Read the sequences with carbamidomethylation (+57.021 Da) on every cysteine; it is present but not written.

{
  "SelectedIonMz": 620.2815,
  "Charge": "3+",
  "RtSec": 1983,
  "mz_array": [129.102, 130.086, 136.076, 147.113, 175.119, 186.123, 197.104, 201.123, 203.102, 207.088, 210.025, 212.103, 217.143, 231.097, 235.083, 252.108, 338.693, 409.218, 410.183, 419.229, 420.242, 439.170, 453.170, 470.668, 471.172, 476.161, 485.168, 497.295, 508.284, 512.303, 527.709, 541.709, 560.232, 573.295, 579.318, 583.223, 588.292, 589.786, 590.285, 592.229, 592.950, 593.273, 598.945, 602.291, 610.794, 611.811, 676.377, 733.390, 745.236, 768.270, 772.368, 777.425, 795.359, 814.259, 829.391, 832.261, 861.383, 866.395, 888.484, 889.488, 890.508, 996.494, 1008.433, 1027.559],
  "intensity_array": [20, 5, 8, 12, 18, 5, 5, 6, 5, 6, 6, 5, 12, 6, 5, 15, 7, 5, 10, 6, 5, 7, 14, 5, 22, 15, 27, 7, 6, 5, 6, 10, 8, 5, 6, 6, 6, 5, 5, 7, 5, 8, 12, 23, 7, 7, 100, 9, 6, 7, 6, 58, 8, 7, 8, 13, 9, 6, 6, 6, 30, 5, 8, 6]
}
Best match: HNN[Deamidated]CM[Oxidation]ASHLTPAVYAR
Confidence in the match: 95%
Could also be: nothing close
PTMs: deamidation on N3 and oxidation on M5 | Molecular formula: C77H119N25O25S2 | Precursor error: -1.3 ppm | Intensity explained: 57% | Backbone bonds with an ion: 11 of 15 | Source protein: Creatine kinase U-type, mitochondrial (Ckmt1, P30275) | Observed mass: 1857.823 Da
Peak identities:
  175.119 y1 +R
  409.218 y3 +YA
  508.284 y4 +V
  579.318 y5 +A
  676.377 y6 +P
  338.693 y6^2
  777.425 y7 +T
  890.508 y8 +L
  1027.559 y9 +H
  861.383 y15^2
  252.108 b2 +HN
  745.236 b6
  832.261 b7 +S
  485.168 b8^2 +H
  541.709 b9^2 +L
  592.229 b10^2 +T
  795.359 y14-18^2
  829.391 y15-64^2
  235.083 b2-17
  768.270 b7-64
  814.259 b7-18
  476.161 b8-18^2
  583.223 b10-18^2
  598.945 parent-64^3
  136.076 immonium Y

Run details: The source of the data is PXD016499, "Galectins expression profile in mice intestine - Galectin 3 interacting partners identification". The sample material stems from Mus musculus. The peptides result from digestion with trypsin. Ions fragmented via HCD.